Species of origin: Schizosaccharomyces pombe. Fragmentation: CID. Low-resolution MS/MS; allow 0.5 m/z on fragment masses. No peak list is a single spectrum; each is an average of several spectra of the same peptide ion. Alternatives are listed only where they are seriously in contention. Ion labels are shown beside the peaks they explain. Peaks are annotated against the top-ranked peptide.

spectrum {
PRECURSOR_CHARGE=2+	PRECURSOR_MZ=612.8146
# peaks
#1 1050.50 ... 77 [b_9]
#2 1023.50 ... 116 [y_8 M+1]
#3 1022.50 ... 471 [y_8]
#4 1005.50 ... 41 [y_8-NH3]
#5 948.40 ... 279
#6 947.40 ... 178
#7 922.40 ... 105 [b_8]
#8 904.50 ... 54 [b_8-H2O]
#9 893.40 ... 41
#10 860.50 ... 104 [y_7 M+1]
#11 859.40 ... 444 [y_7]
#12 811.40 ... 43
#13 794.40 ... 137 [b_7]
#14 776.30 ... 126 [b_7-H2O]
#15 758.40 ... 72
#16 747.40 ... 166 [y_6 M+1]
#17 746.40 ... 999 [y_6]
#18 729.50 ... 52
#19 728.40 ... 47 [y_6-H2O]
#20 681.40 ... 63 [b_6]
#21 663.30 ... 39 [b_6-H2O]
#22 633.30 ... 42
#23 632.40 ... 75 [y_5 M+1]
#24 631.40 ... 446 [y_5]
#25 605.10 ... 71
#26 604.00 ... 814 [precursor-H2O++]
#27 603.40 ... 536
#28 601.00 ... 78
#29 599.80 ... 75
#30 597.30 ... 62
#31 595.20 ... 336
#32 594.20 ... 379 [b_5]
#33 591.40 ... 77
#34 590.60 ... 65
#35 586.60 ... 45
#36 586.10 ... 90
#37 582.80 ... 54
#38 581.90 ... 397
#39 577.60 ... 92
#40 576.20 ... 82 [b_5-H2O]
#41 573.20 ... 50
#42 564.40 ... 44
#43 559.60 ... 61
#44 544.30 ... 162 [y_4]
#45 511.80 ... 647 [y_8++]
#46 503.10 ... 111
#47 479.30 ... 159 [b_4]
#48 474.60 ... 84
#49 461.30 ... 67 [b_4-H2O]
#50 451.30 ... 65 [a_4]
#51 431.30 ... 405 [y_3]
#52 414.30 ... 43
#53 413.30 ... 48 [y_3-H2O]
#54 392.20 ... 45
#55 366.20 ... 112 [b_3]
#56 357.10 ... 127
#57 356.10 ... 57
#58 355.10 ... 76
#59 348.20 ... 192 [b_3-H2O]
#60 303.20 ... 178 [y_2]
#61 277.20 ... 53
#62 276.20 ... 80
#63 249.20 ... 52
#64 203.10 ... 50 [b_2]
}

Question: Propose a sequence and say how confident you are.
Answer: {"TTYLDSLQQR": "near certain"}

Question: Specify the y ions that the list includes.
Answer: y2, y3, y4, y5, y6, y7 and y8.

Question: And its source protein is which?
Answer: Uncharacterized membrane protein C365.16 (SPBC365.16, Q9Y7X4), residues 258 to 267.

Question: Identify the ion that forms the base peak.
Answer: What appears at m/z 746.40 is y_6, namely the last 6 residues (DSLQQR), charge 1+.

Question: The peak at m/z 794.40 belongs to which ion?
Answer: m/z 794.40 is assigned as b_7, that is, the first 7 residues (TTYLDSL), charge 1+.